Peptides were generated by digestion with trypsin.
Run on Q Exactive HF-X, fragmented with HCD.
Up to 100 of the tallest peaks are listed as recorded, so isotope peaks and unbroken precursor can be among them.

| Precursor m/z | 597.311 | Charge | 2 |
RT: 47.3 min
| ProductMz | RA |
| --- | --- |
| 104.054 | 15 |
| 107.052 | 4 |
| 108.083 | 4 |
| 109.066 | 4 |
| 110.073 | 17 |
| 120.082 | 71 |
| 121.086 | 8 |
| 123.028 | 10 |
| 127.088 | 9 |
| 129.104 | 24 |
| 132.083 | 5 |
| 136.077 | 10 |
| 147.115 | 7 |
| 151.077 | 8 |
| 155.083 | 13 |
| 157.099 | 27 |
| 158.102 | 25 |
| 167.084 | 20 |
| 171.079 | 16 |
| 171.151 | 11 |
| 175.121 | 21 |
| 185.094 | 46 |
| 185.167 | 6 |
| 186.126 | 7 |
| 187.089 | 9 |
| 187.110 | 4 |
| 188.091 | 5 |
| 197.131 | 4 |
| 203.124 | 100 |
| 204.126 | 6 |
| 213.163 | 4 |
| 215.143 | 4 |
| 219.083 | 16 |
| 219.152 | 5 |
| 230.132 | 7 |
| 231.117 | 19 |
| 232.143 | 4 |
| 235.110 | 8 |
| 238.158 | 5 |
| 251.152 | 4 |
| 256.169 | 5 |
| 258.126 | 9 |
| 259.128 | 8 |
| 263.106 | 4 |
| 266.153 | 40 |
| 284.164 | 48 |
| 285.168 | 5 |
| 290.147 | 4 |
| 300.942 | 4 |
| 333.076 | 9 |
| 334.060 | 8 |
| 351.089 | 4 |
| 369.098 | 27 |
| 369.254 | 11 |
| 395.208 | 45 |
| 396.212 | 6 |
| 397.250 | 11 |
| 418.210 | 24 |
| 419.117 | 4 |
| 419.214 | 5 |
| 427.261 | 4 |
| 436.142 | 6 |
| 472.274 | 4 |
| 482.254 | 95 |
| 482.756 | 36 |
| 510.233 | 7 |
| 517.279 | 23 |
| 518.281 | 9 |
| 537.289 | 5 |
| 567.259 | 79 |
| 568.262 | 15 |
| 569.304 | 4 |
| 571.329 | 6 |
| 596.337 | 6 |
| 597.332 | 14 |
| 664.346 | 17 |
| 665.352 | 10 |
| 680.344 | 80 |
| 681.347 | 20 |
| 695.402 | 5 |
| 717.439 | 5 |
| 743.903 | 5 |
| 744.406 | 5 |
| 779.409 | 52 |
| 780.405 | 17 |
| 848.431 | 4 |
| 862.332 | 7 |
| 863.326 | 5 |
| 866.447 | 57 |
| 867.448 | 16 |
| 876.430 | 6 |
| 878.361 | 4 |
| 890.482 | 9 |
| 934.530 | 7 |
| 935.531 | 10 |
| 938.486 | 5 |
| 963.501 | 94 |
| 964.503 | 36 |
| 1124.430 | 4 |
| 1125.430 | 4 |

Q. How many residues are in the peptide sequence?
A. Length: 11 residues.

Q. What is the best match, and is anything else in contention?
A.
  MVPSVLGDYGR: high

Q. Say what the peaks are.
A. 175.12 = y1 | 232.14 = y2 | 395.21 = y3 | 510.23 = y4 | 567.26 = y5 | 680.34 = y6 | 779.41 = y7 | 866.45 = y8 | 963.50 = y9 | 482.25 = y9²⁺ | 231.12 = b2 | 848.43 = y8-H2O | 203.12 = a2 | 157.10 = PS-CO internal | 167.08 = PS-H2O internal | 185.09 = PS internal | 185.17 = VL-CO internal | 187.11 = SV internal | 197.13 = VP internal | 213.16 = VL internal | 266.15 = VPS-H2O internal | 284.16 = VPS internal | 397.25 = PSVL internal | 569.30 = PSVLGD internal | 104.05 = immonium M | 136.08 = immonium Y | 204.13 = a2 13C | 285.17 = VPS internal 13C | 396.21 = y3 13C | 482.76 = y9²⁺ 13C | 568.26 = y5 13C | 681.35 = y6 13C | 867.45 = y8 13C | 964.50 = y9 13C

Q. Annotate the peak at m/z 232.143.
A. The ion observed at m/z 232.143 is y2. It represents the last 2 residues (GR), charge 1+.

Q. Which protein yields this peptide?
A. Gfo/Idh/MocA family oxidoreductase (KIJ07_06595, A0ABS7V3W6, Leuconostoc gelidum), residues 296 to 306 (shared; other genes: 1).

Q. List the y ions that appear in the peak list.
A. y1, y2, y3, y4, y5, y6, y7, y8 and y9.